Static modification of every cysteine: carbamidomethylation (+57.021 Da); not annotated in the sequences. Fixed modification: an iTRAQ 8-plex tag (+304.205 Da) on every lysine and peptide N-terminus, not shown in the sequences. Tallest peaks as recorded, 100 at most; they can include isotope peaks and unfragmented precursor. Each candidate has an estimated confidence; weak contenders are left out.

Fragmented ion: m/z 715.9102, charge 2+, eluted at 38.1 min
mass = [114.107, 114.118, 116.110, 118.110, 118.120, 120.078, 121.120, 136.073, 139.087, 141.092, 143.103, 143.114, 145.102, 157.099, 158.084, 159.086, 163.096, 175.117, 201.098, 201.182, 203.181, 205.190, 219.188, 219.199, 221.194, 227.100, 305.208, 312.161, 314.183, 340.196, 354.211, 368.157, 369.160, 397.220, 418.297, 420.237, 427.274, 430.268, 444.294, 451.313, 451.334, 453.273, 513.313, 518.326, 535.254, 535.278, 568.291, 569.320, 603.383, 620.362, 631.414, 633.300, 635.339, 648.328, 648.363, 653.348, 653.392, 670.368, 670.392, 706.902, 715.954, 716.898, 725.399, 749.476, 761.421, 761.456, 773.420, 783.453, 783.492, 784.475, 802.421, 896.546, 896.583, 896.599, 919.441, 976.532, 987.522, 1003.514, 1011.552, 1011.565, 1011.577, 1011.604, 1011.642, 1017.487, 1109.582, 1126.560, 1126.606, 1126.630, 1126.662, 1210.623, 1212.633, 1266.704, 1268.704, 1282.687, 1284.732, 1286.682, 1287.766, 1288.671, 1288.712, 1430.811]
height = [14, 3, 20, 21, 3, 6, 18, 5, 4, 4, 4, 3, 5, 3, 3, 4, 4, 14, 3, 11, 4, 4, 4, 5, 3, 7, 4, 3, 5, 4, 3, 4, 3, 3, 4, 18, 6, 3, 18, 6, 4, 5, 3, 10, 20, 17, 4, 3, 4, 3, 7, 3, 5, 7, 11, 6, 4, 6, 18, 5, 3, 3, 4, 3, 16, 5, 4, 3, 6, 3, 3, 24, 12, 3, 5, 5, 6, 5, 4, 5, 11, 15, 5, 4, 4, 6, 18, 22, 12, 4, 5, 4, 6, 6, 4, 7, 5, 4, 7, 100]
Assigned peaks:
ion	m/z
y1 +R	175.117
y4 +LGV	444.294
y6 +PE	670.392
y7 +L	783.453
y8 +I	896.546
y9 +D	1011.577
b1 +D	420.237
b2 +D	535.254
b3 +I	648.363
b4 +L	761.421
b6 +PE	987.522
y3-17	314.183
y4-17	427.274
y6-17	653.348
a3	620.362
parent-18^2+	706.902
parent	1430.811
tag ion	305.208
reporter ion	114.107
reporter ion	114.118
reporter ion	116.110
reporter ion	118.110
reporter ion	118.120
reporter ion	121.120
Suggested sequence: DDILPELGVR
Est. probability: 99%
Chemical formula: C56[13C]7H107N16[15N]O20 | Monoisotopic mass: 1429.8083 Da | Precursor error: -1.7 ppm | Bonds covered: 6 of 9 | Protein match: Cysteine--tRNA ligase, cytoplasmic (CARS1, A0ABI7W6C8) | Species: Felis catus | Observed mass: 1429.806 Da | Residues the ladder does not order: P5-E6, L7-V9

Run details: Biological source: Felis catus. Sample conditions: time: 7 days post-infection. The protein sample was treated with trypsin for digestion. Instrument of acquisition: TripleTOF 5600.